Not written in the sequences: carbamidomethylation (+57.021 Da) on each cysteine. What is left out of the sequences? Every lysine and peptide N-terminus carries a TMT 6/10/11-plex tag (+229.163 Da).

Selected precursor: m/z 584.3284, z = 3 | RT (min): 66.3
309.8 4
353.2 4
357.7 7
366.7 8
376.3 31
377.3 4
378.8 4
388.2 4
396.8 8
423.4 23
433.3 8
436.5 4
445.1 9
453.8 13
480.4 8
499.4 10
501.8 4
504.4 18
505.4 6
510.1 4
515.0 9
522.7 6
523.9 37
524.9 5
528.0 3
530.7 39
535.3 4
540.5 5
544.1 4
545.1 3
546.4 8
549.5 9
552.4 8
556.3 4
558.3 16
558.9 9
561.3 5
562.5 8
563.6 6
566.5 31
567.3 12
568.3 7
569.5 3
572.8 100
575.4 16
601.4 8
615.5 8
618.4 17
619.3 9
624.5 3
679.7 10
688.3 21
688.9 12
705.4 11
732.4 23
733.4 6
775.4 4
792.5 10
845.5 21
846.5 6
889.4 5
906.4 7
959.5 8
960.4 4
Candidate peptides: {"SSQSLLNSSNQK": "confident"}
PTMs: only the fixed ones | Molecular formula: C67[13C]8H129N19[15N]2O26 | Precursor mass error: +0.4 ppm | Backbone bonds with an ion: 8 of 11 | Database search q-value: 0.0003 | Observed mass: 1749.963 Da | Residues the ladder does not order: S1-S4
Labelled peaks:
376.3 y1
504.4 y2
618.4 y3
705.4 y4
353.2 y4^2
792.5 y5
396.8 y5^2
906.4 y6
453.8 y6^2
566.5 y8^2
732.4 b5
845.5 b6
423.4 b6^2
959.5 b7
480.4 b7^2
523.9 b8^2
775.4 y5-17
515.0 b8-18^2
688.3 b11^2 or y4-17
377.3 y1 iso1
505.4 y2 iso1
733.4 b5 iso1
846.5 b6 iso1
960.4 b7 iso1

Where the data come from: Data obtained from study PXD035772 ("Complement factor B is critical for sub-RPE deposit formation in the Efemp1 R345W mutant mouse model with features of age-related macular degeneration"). The biological source of the sample is Mus musculus. Digestion enzyme: trypsin. The fragmentation method was CID, and the measurements were made on Orbitrap Fusion Lumos. Expect fragment mass errors of up to 0.5 m/z.